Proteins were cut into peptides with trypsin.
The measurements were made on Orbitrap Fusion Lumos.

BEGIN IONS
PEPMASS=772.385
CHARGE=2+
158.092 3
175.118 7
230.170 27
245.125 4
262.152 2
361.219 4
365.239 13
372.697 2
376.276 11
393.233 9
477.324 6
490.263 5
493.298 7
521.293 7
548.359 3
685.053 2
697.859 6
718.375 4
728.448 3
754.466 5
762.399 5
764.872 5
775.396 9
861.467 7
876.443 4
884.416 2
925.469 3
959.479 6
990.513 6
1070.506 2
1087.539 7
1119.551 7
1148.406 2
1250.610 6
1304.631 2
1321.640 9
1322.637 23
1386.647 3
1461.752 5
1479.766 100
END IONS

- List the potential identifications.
  (tmt)-YQM(ox)TGVEEVSR, probability 0.99

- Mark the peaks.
  158.092 [y1-NH3+], 175.118 [y1+], 230.170 [cleaved tag], 245.125 [y2-NH3+], 262.152 [y2+], 361.219 [y3+], 365.239 [a1+], 393.233 [b1+], 490.263 [y4+], 493.298 [a2+], 521.293 [b2+], 718.375 [y6+], 762.399 [b5-CH4SO+], 775.396 [y7+], 861.467 [b6-CH4SO+], 876.443 [y8+], 925.469 [b6+], 959.479 [y9-CH4SO+], 990.513 [b7-CH4SO+], 1087.539 [y10-CH4SO+], 1119.551 [b8-CH4SO+]

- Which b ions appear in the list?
  b1, b2 and b6.

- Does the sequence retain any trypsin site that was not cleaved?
  No missed cleavages.